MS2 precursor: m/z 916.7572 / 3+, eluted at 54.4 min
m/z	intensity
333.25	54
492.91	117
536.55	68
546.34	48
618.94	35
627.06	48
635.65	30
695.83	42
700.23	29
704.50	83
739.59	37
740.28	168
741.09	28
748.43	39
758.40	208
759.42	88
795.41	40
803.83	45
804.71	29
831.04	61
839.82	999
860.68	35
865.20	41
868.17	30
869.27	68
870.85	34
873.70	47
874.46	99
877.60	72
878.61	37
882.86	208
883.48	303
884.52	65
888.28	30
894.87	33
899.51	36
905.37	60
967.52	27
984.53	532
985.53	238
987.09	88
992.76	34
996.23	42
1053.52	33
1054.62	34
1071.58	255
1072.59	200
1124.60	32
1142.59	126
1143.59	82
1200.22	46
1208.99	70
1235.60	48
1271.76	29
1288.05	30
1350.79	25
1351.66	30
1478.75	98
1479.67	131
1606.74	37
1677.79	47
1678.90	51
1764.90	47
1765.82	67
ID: [TMT6plex]-YQNLENDEDGAQASPEPDGGVGTR
Conf.: secure
Modified residues: a TMT 6/10/11-plex tag on the N-terminus
Formula: C110[13C]4H175N32[15N]O46
Intensity explained: 70%
Protein: Transmembrane protein 134 (TMEM134, Q9H6X4)
Protein positions: 57-80
Peak labels:
* 333.25 = y3 +GTR
* 546.34 = y6 +GGV
* 758.40 = y8 +PD
* 984.53 = y10 +PE
* 492.91 = y10++
* 1071.58 = y11 +S
* 1142.59 = y12 +A
* 748.43 = b4
* 877.60 = b5 +E
* 1235.60 = b8 +NDE
* 1350.79 = b9 +D
* 704.50 = b10++ +G
* 1478.75 = b11 +A
* 1606.74 = b12 +Q
* 803.83 = b12++
* 1677.79 = b13 +A
* 839.82 = b13++
* 1764.90 = b14 +S
* 882.86 = b14++
* 996.23 = b16++ +PE
* 967.52 = y10-NH3
* 1053.52 = y11-H2O
* 1054.62 = y11-NH3
* 1124.60 = y12-H2O
* 987.09 = b16-H2O++
* 740.28 = y8-H2O or b11++
* 759.42 = y8 iso1
* 878.61 = b5 iso1
* 985.53 = y10 iso1
* 1072.59 = y11 iso1
* 1143.59 = y12 iso1
* 1678.90 = b13 iso1

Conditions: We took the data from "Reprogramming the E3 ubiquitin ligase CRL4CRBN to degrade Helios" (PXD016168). Organism(s): Homo sapiens. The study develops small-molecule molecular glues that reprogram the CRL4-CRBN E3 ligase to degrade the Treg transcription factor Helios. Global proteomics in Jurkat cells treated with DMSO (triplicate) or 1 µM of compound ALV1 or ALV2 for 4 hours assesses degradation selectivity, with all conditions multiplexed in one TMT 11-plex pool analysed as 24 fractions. Sample details: run type: fraction series; strain: Jurkat; material: cells; health: T-cell acute lymphoblastic leukemia cell line; time: 4 hours; tmt channels: vehicle (DMSO) x3, ALV1 1 µM, ALV2 1 µM; fraction: 13. Cleaved with trypsin. MS instrument: Orbitrap Fusion Lumos | fragmentation: CID. Fragments were measured at unit resolution, so match them within 0.5 m/z.